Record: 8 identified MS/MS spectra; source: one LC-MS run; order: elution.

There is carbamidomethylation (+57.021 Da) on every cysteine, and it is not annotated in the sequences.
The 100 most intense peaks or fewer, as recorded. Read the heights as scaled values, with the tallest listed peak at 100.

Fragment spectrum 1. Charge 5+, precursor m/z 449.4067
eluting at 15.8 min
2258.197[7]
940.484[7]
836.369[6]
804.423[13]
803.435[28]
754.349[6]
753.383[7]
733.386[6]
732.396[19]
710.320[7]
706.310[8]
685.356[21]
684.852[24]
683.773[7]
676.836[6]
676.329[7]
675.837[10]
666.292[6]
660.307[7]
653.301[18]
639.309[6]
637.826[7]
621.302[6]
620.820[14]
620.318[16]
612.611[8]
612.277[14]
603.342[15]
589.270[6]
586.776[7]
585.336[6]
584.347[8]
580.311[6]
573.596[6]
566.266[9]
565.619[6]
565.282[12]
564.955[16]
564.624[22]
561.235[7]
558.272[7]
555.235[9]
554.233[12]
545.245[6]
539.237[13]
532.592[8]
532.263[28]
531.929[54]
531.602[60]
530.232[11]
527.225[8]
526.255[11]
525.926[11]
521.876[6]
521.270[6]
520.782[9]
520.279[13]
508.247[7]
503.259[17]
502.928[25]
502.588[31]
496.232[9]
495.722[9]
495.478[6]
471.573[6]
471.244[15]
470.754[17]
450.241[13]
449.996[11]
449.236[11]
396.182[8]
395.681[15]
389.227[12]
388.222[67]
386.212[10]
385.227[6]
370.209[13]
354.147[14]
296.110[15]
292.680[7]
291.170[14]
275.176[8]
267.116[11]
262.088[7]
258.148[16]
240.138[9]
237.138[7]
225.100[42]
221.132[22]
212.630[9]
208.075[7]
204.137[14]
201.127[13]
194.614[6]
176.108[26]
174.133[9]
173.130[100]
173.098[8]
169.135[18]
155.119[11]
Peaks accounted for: y2 +GK (204.137), y3 +S (291.170), y4 +P (388.222), y4^2+ (194.614), y6 +PV (584.347), y6^2+ (292.680), y13^2+ (637.826), y14^3+ +H (471.244), y4-H2O (370.209), a2 (221.132), y4 isotope (389.227)
First choice: FTCYMEHSGNHGTHPVPSGK
Reliability: strong, 90%
Cleavages seen: 6 of 19; Observed mass: 2241.997 Da; Residues the ladder does not order: F1-E6, S8-H14, P15-V16, G19-K20

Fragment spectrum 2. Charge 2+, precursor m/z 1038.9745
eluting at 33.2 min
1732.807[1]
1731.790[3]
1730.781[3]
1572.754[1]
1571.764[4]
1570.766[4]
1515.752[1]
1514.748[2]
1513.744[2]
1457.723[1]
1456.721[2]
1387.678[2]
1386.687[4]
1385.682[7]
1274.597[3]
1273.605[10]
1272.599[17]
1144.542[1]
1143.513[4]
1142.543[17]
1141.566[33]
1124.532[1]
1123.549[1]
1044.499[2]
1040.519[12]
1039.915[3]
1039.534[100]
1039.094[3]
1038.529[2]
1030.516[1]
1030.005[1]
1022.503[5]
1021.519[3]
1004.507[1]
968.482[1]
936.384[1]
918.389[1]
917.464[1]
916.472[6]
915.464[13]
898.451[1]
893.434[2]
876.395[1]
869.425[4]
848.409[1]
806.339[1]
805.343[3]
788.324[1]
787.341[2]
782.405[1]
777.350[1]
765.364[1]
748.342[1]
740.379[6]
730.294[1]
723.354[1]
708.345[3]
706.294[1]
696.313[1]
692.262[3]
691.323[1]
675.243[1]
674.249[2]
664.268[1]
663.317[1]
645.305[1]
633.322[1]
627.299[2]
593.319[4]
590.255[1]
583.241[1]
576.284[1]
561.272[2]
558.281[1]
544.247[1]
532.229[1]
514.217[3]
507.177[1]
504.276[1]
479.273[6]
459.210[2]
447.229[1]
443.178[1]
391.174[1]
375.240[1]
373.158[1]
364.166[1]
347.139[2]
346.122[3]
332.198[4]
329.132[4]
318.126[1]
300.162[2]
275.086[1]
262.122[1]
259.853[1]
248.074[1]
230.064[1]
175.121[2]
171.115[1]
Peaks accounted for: y1 +R (175.121), y3 +TV (375.240), y4 +E (504.276), y5 +E (633.322), y8 +PGQ (915.464), y9 +E (1044.499), y10 +P (1141.566), y11 +M (1272.599), y12 +I (1385.682), y13 +A (1456.721), y14 +G (1513.744), y15 +G (1570.766), y16 +C (1730.781), b2 +CS (248.074), b3 +V (347.139), b4 +C (507.177), b7 +GGA (692.262), b8 +I (805.343), b9 +M (936.384), y8-NH3 (898.451), y10-H2O (1123.549), y10-NH3 (1124.532), b2-H2O (230.064), b3-H2O (329.132), b7-H2O (674.249), b8-H2O (787.341), a8 (777.350), internal-CGGA (346.122), internal-EETV (459.210), b8 isotope (806.339), y8 isotope (916.472), y11 isotope (1273.605), y12 isotope (1386.687), y13 isotope (1457.723), y14 isotope (1514.748), y14 2nd isotope (1515.752), y15 isotope (1571.764), y16 isotope (1731.790), y16 2nd isotope (1732.807)
First choice: CSVCGGAIMPEPGQEETVR
Reliability: very strong, 99%
Cleavages seen: 14 of 18; Observed mass: 2075.934 Da; Residues the ladder does not order: C1-S2, P12-Q14, T17-V18

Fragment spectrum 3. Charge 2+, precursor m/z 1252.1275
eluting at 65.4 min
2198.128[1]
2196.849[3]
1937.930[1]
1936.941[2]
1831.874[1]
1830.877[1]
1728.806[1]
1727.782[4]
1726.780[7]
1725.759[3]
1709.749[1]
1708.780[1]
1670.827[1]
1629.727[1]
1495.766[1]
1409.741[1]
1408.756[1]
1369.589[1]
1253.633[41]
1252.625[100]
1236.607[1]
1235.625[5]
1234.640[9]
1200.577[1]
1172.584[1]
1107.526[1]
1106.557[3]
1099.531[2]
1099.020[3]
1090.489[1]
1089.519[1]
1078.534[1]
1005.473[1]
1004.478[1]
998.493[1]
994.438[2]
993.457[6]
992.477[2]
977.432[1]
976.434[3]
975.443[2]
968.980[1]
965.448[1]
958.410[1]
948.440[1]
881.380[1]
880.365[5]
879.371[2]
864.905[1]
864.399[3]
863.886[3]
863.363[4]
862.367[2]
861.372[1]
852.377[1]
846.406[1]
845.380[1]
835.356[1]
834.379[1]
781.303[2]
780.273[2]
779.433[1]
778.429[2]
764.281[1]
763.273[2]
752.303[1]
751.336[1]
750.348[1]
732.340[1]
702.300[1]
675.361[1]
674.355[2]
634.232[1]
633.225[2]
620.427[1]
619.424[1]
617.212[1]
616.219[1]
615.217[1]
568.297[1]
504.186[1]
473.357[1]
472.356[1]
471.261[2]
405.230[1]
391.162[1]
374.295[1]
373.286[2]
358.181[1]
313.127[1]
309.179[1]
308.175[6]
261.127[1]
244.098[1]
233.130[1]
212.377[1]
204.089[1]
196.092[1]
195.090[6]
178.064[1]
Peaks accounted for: y7 (674.355), y8 +C (834.379), y10 +GL (1004.478), y16 (1725.759), b2 +GH (195.090), b3 +I (308.175), b4 +P (405.230), b5 +Y (568.297), b7 +PL (778.429), b18^2+ (992.477), y16-NH3 (1708.780), y20-H2O^2+ (1089.519), b2 isotope (196.092), b3 isotope (309.179), y7 isotope (675.361), b7 isotope (779.433), y10 isotope (1005.473)
First choice: GHIPYPLPPNYSYGLCPGNGTTK
Reliability: strong, 90%
Cleavages seen: 9 of 22; Observed mass: 2502.240 Da; Residues the ladder does not order: G1-H2, P6-L7, P8-Y13, G14-L15, P17-G18, N19-K23

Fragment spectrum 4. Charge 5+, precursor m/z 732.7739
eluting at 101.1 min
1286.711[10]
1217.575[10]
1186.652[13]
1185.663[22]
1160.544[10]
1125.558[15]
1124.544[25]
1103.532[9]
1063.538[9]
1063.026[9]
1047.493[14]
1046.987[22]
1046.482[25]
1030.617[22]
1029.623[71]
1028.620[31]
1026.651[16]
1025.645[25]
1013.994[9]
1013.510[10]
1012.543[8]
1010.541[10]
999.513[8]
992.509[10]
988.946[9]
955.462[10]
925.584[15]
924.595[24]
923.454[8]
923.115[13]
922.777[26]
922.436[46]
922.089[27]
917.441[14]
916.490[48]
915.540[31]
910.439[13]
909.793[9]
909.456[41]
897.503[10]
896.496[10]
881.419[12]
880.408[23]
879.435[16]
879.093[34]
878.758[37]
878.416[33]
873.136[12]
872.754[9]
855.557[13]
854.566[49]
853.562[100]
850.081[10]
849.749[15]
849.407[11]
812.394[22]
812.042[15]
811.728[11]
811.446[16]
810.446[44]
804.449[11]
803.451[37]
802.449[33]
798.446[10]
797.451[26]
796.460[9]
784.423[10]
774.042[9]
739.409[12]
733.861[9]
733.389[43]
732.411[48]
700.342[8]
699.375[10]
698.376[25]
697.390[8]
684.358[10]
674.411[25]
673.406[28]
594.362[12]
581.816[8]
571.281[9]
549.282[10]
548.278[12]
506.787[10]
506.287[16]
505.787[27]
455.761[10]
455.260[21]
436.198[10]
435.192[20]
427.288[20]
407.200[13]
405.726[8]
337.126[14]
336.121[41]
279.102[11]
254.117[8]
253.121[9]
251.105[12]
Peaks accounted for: y7 (880.408), y17^2+ (1046.482), y20^3+ +NNL (811.728), y21^3+ +L (849.407), y22^3+ +S (878.416), y23^3+ +M (922.089), b7 (698.376), b8 +V (797.451), b9 +V (896.496), y3-H2O (407.200), b7 isotope (699.375), y21^3+ isotope (849.749), y21^3+ 2nd isotope (850.081), y22^3+ isotope (878.758), y22^3+ 2nd isotope (879.093), y22^3+ 3rd isotope (879.435), y7 isotope (881.419), b9 isotope (897.503), y17^2+ isotope (1046.987), y17^2+ 2nd isotope (1047.493)
First choice: ILGADLDVVMSLNNLDEESNKKHPFPCPTSYR
Reliability: strong, 90%
Cleavages seen: 8 of 31; Observed mass: 3658.833 Da; Residues the ladder does not order: I1-D7, N13-L15, D16-F25, P26-R32

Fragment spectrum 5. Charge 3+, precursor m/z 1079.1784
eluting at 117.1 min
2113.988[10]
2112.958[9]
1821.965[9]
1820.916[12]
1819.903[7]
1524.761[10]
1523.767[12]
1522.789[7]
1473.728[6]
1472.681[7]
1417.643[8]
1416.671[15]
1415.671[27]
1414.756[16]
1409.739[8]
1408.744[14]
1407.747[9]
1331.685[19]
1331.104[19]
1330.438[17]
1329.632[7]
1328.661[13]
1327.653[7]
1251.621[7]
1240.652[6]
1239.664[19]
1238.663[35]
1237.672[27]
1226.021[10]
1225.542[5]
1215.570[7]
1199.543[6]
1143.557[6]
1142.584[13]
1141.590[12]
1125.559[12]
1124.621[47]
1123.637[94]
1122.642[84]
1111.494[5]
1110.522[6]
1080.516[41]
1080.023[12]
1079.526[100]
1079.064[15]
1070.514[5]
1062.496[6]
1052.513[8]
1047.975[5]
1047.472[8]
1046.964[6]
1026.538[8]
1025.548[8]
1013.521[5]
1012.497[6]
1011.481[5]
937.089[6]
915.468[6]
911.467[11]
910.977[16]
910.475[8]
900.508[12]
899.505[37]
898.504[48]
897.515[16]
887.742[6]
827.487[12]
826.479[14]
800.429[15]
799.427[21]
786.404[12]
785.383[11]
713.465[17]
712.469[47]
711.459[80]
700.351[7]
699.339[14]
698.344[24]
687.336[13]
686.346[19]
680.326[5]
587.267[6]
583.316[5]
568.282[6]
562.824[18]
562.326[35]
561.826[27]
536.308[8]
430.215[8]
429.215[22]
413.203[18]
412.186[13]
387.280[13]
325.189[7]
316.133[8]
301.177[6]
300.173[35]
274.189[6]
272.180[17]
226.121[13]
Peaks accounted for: y4 (536.308), y10 (1328.661), y11 +S (1415.671), y18^2+ (1046.964), y19^2+ +E (1111.494), y21^2+ +NN (1225.542), b2 +LW (300.173), b3 +E (429.215), b6 +FPI (786.404), b9 +NNE (1143.557), y13-H2O^2+ (785.383), b9-H2O (1125.559), a2 (272.180), b2 isotope (301.177), b3 isotope (430.215), y18^2+ isotope (1047.472), y18^2+ 2nd isotope (1047.975), y11 isotope (1416.671)
First choice: LWEFPINNEAGFDDDGSEFHEHIFLEK
Reliability: strong, 90%
Cleavages seen: 8 of 26; Observed mass: 3234.513 Da; Residues the ladder does not order: L1-W2, F4-I6, A10-G16, E18-I23, F24-K27
Likely interfering peptide: KEEEAVLVGGEWSPSLDGLDPQADPQVLVR [z=3] - y2 (274.189), b5 (587.267), y7 (826.479), y8 (897.515), b12 (1327.653), y14 (1522.789)

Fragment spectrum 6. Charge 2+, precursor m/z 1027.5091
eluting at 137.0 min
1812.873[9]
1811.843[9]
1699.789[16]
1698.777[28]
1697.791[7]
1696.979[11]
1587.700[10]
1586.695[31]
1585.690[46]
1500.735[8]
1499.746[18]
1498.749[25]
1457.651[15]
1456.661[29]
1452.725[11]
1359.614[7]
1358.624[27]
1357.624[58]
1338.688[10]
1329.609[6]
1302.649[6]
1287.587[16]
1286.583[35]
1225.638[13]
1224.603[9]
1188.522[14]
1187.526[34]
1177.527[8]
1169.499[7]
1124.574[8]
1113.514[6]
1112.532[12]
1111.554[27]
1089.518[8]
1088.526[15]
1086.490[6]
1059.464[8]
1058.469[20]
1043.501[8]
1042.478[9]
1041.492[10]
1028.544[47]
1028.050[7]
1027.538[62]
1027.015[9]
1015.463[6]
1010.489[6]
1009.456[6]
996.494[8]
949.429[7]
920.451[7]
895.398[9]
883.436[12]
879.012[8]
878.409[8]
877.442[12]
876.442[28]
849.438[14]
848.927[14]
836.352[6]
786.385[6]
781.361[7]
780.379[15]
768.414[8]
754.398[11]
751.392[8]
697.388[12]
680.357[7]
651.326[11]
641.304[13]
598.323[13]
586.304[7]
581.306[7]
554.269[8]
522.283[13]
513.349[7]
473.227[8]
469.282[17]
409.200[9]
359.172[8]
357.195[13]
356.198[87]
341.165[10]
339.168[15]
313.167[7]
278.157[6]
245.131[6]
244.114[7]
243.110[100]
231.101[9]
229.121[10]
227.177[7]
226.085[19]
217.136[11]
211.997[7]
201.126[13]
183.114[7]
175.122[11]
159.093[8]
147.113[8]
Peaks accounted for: y1 +K (147.113), y4 +MFE (554.269), y5 +S (641.304), y6 +I (754.398), y7 +E (883.436), y8 +I (996.494), y9 +D (1111.554), y10 +I (1224.603), y11 +N (1338.688), y12 +N (1452.725), y14^2+ +PF (848.927), b2 +EV (229.121), b9 (1058.469), a2 (201.126), b9 isotope (1059.464)
First choice: EVEPFNNIDIEISMFEK
Reliability: strong, 90%
Cleavages seen: 12 of 16; Observed mass: 2053.004 Da; Residues the ladder does not order: E1-V2, P4-F5, M14-E16

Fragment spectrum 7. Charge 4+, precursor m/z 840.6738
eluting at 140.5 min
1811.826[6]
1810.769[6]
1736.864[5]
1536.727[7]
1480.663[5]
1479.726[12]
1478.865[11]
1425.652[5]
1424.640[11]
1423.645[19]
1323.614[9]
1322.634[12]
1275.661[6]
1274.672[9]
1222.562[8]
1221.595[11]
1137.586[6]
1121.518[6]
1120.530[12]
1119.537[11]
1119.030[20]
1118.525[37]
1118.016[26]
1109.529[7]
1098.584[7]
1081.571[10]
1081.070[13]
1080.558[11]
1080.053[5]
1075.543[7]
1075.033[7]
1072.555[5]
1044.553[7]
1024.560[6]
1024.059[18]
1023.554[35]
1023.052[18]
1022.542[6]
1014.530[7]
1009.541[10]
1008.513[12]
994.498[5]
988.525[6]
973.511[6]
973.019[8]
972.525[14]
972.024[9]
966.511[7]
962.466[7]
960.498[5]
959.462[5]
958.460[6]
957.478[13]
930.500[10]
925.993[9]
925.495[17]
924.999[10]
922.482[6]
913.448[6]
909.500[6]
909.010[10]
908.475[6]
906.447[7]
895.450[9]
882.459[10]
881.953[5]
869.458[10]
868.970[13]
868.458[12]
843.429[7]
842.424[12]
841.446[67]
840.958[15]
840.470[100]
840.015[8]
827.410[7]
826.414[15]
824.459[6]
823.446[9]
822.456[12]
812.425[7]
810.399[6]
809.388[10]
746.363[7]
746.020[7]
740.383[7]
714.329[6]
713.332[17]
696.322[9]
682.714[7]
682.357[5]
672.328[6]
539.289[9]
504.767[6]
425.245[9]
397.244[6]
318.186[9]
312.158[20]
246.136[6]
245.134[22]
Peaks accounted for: y5 (672.328), y7 +GL (842.424), y9 +YD (1120.530), y11 +TT (1322.634), y12 +T (1423.645), y13 +L (1536.727), y16^2+ +INC (962.466), y19^2+ +PDV (1118.016), b6 (713.332), b7 +L (826.414), y19-NH3^2+ (1109.529), b7-NH3 (809.388), b8-NH3 (922.482), b9-H2O (1008.513), b6 isotope (714.329), b7 isotope (827.410), y7 isotope (843.429), y19^2+ isotope (1118.525), y19^2+ 2nd isotope (1119.030), y19^2+ 3rd isotope (1119.537), y12 isotope (1424.640), y12 2nd isotope (1425.652)
First choice: LNQNDQLLSVPDVINCLTTTYDGLEQMHK
Reliability: strong, 90%
Cleavages seen: 10 of 28; Observed mass: 3358.666 Da; Residues the ladder does not order: L1-Q6, L8-V10, P11-V13, I14-C16, Y21-D22, G23-L24, E25-K29

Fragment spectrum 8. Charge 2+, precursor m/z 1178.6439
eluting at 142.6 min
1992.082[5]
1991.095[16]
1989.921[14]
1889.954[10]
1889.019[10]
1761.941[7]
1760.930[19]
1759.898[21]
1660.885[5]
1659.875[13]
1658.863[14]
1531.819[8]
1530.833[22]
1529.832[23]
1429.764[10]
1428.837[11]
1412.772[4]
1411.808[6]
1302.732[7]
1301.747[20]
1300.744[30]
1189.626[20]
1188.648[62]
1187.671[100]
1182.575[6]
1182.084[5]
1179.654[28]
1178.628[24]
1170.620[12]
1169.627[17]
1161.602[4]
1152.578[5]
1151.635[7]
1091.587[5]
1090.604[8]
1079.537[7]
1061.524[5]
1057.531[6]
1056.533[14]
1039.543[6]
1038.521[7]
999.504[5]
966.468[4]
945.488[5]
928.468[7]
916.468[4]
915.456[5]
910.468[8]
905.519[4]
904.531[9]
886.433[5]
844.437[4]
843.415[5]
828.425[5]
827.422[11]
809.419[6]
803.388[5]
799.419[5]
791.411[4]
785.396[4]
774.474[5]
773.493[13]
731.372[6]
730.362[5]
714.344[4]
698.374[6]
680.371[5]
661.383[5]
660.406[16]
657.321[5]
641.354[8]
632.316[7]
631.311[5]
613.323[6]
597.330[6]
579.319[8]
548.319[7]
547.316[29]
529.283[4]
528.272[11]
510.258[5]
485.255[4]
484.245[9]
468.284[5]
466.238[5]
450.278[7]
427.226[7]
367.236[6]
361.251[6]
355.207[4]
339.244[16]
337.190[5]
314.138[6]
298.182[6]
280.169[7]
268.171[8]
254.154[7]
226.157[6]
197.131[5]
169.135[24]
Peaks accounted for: y3 +TLK (361.251), y5 +GE (547.316), y6 +I (660.406), y7 +L (773.493), y8 +M (904.531), y9 +W (1090.604), y10 +P (1187.671), y11 +L (1300.744), y13 +TQ (1529.832), y14 +E (1658.863), y15 +T (1759.898), y16 +E (1889.019), b3 +LGP (268.171), b4 +V (367.236), b5 +T (468.284), b6 +E (597.330), b7 +T (698.374), b8 +E (827.422), b9 +T (928.468), b10 +Q (1056.533), b11 +L (1169.627), b5-H2O (450.278), b6-H2O (579.319), b7-H2O (680.371), b8-H2O (809.419), b9-H2O (910.468), b10-H2O (1038.521), b11-NH3 (1152.578), a4 (339.244), internal-GPV (254.154), internal-LPWM (528.272), internal-PWMLI (641.354), y5 isotope (548.319), b8 isotope (828.425), b10 isotope (1057.531), y11 isotope (1301.747), y13 isotope (1530.833), y14 isotope (1659.875), y14 2nd isotope (1660.885)
First choice: LGPVTETETQLPWMLIGETLK
Reliability: very strong, 99%
Cleavages seen: 15 of 20; Observed mass: 2355.273 Da; Residues the ladder does not order: L1-P3, G17-E18, T19-K21

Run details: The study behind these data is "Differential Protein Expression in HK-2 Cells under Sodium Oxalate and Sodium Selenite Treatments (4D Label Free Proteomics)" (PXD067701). Organism of origin: Homo sapiens. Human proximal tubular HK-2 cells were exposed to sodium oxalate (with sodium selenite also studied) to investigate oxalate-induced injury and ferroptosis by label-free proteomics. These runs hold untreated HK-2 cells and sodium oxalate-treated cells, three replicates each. Recorded for this sample: strain: HK-2; material: cells. Cleaved with trypsin. Instrument: Q Exactive, HCD.